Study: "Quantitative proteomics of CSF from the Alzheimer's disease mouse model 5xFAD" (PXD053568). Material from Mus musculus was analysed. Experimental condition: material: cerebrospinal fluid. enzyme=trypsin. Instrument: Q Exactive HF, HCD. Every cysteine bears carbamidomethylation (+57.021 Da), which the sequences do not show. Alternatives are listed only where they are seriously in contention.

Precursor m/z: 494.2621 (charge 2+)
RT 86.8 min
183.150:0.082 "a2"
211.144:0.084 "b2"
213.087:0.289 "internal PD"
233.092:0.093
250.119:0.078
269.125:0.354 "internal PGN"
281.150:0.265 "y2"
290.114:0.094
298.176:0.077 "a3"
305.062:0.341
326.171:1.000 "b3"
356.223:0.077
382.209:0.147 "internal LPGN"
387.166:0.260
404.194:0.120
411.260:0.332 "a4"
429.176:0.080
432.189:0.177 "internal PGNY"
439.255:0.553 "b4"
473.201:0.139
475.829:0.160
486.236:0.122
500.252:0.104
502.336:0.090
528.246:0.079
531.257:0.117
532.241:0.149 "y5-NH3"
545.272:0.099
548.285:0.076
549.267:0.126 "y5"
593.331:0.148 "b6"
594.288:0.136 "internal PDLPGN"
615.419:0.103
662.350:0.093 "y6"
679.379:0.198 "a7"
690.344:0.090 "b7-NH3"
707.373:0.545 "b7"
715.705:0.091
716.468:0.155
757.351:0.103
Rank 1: LPDLPGNYV
Match probability: 98%
Close rivals: none
Chemical formula: C46H70N10O14 | Protein match: Pregnancy zone protein (Pzp, Q61838) | Protein's organism: Mus musculus | Neutral mass: 986.510 Da | Peptide ends: one end was not made by the enzyme